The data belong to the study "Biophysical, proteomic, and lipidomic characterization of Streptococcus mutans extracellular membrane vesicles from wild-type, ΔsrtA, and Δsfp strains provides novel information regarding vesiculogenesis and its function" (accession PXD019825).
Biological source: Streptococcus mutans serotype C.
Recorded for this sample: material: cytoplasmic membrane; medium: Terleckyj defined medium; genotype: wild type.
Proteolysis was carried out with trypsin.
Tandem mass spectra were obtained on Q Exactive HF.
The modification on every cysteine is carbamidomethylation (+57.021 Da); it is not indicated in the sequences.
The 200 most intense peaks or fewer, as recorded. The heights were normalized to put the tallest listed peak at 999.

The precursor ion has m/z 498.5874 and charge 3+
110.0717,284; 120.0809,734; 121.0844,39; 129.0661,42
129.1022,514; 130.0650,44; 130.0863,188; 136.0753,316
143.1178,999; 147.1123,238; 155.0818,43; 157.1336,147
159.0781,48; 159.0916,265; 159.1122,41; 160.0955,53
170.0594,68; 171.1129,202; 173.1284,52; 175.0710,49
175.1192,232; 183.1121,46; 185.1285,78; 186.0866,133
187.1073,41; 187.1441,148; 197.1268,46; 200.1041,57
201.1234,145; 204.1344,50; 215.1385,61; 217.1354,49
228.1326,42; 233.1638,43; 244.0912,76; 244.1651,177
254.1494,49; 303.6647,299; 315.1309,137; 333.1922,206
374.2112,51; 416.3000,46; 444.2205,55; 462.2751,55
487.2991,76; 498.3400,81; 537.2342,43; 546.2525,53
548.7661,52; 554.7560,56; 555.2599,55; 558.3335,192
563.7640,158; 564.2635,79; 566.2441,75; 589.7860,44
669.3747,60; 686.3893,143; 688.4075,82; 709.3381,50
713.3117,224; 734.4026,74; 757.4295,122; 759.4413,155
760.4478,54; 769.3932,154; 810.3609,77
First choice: FGQGM(ox)SLAQALQAR
Confidence: 0.90
Mods: oxidation on M5
Elemental formula: C63H104N20O20S
Monoisotopic mass: 1492.7456 Da
Precursor mass error: -3.5 ppm
Explained intensity: 19%
Bonds covered: 6 of 13
Source protein: ATP-dependent DNA helicase (pcrA, A0AAX1K3J8)
Position in protein: 669-682
Stretches of unproven order: F1-L7, Q12-A13
Matched peaks:
120.0809 imm F
121.0844 imm F M+1
175.1192 y1
374.2112 y3
487.2991 y4
558.3335 y5
669.3747 y6-NH3
686.3893 y6
757.4295 y7